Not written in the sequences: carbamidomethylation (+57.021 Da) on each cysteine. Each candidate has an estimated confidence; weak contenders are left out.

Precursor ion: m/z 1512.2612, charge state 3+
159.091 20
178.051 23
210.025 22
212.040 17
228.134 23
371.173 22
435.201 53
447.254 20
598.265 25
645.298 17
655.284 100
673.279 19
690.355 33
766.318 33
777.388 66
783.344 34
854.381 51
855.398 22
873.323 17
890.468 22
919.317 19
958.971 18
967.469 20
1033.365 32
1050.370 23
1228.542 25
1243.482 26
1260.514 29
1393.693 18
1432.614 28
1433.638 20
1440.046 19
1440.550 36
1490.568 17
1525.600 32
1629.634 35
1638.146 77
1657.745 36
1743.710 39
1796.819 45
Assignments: 435.201 = y3 +CQK, 598.265 = y4 +Y, 655.284 = y5 +G, 783.344 = y6 +Q, 854.381 = y7 +A, 967.469 = y8 +L, 1228.542 = y10 +TC, 1657.745 = y14, 1440.046 = y23^2+, 1638.146 = y27^2+, 228.134 = b2 +LN, 1050.370 = b9, 1260.514 = b11 +PI, 766.318 = y6-NH3, 1629.634 = y27-NH3^2+, 873.323 = b8-NH3, 1243.482 = b11-NH3, 371.173 = int. CPI, 159.091 = immonium W, 1440.550 = y23^2+ 13C
Call: LNSGDWGCCPIPEAVCCSDNQHCCPQGFTCLAQGYCQK
Assignment confidence: 90%
PTMs: only the fixed ones
Calculated monoisotopic mass: 4533.7880 Da
Precursor mass error: -5.8 ppm
Explained intensity: 57%
Bond coverage: 12 of 37
Protein: Progranulin (Grn, P28798)
Residues: 379-416
Organism: Mus musculus
Observed mass: 4533.762 Da
Order not fixed by the main ion series: L1-N2, S3-C9, P10-I11, P12-V15, C16-C24, P25-F28, T29-C30, C36-K38

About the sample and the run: The specimen is from Mus musculus. Anti-DICER or rabbit IgG immunoprecipitation from 17–18 dpp testis lysate, on-bead trypsin digestion; Easy-nLC1200 C18 nanoLC, 30 min gradient, Q Exactive HF-X data-dependent HCD top10; Mascot/Proteome Discoverer search. Conditions of this sample: material: testis lysate; time: 17-18 days postpartum; treatment: anti-DICER immunoprecipitation; extract: immunoprecipitate, on-bead trypsin digest. Protein cleavage by trypsin. Instrument and fragmentation method: Q Exactive HF-X, HCD.